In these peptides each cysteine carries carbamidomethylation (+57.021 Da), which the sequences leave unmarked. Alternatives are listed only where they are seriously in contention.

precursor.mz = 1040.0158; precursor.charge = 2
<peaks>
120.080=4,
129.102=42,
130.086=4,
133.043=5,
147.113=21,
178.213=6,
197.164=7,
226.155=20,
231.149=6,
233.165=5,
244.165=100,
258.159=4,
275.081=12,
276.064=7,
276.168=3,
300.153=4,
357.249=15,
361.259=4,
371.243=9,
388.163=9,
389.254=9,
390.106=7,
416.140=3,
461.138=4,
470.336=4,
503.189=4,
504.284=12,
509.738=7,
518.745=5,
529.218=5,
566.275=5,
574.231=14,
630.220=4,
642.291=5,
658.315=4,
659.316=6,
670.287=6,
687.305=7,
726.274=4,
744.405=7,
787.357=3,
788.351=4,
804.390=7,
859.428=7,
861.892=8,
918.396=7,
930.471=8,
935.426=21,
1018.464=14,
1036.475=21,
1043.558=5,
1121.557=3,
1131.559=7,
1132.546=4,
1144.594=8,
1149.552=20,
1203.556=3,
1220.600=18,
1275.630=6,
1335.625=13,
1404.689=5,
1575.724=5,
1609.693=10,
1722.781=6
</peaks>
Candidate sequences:
- KFLDGNEMTLADCNLLPK | secure, 99%
Modifications: only the fixed ones; Precursor error: -0.3 ppm; Explained intensity: 88%; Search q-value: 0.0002; Measured neutral mass: 2078.017 Da; Residues the ladder does not order: K1-F2, G5-N6, C13-N14
Peaks accounted for: [(147.113, "y1"), (244.165, "y2"), (357.249, "y3"), (470.336, "y4"), (744.405, "y6"), (859.428, "y7"), (930.471, "y8"), (1043.558, "y9"), (1144.594, "y10"), (1275.630, "y11"), (1404.689, "y12"), (1575.724, "y14"), (276.168, "b2"), (389.254, "b3"), (504.284, "b4"), (804.390, "b7"), (935.426, "b8"), (1036.475, "b9"), (518.745, "b9 2+"), (1149.552, "b10"), (1220.600, "b11"), (1335.625, "b12"), (1609.693, "b14"), (1722.781, "b15"), (861.892, "b15 2+"), (129.102, "y1-H2O"), (130.086, "y1-NH3"), (226.155, "y2-H2O"), (258.159, "b2-H2O"), (371.243, "b3-H2O"), (658.315, "b6-NH3"), (787.357, "b7-NH3"), (918.396, "b8-NH3"), (1018.464, "b9-H2O"), (509.738, "b9-H2O 2+"), (1131.559, "b10-H2O"), (1132.546, "b10-NH3"), (566.275, "b10-H2O 2+"), (1203.556, "b11-NH3"), (659.316, "b12-H2O 2+"), (361.259, "a3"), (1121.557, "a10"), (275.081, "CN internal"), (276.064, "DC internal"), (300.153, "LAD internal"), (388.163, "CNL internal"), (390.106, "DCN internal"), (416.140, "DGNE internal"), (503.189, "DCNL internal"), (120.080, "imm F"), (133.043, "imm C(cam)")]

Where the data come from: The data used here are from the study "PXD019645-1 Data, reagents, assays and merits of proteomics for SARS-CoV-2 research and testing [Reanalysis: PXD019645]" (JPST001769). The protease here was trypsin. Tandem mass spectra were obtained on Orbitrap Fusion Lumos.